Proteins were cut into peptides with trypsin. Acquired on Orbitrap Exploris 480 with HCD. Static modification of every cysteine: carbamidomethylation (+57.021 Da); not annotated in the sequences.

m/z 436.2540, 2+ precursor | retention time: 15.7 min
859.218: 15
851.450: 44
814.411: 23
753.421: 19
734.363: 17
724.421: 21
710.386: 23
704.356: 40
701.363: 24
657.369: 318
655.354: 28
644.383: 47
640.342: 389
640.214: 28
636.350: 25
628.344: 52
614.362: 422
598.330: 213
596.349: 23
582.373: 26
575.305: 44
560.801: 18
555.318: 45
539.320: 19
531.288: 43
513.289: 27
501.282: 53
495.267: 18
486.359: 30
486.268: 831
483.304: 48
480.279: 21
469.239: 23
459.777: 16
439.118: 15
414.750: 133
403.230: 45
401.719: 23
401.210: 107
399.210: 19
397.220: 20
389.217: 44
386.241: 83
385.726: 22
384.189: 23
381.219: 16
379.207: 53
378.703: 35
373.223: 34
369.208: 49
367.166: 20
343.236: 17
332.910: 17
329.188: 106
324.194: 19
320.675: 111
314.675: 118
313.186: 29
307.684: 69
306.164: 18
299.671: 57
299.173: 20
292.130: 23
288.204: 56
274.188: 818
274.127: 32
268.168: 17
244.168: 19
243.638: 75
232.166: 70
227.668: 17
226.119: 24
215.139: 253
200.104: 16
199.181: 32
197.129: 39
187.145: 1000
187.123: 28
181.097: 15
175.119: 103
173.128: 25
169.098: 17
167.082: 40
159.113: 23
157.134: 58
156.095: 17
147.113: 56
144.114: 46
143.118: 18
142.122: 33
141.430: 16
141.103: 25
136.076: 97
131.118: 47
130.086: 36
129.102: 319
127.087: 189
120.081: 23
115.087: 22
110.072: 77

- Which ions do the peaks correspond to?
  y1 +R (175.119); y2 +V (274.188); y3 +D (389.217); y4 +P (486.268); y4(2+) (243.638); y5 +K(+43.01) (657.369); y5(2+) (329.188); y6(2+) +I (385.726); b2 +TI (215.139); b3 +K(+43.01) (386.241); y4-17 (469.239); y5-17 (640.342); y5-17(2+) (320.675); y6-17 (753.421); b2-18 (197.129); a2 (187.145); K(+43.01)PD internal (384.189)

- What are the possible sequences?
  - TIK(+43.01)PDVR (strong)

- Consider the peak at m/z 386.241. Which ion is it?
  Assignment for m/z 386.241: b3, i.e. the first 3 residues (TIK), charge 1+.

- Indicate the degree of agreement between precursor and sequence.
  Since the calculated m/z is 436.2534, the error works out to +1.3 ppm.

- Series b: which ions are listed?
  b2 and b3.

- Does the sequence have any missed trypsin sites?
  None.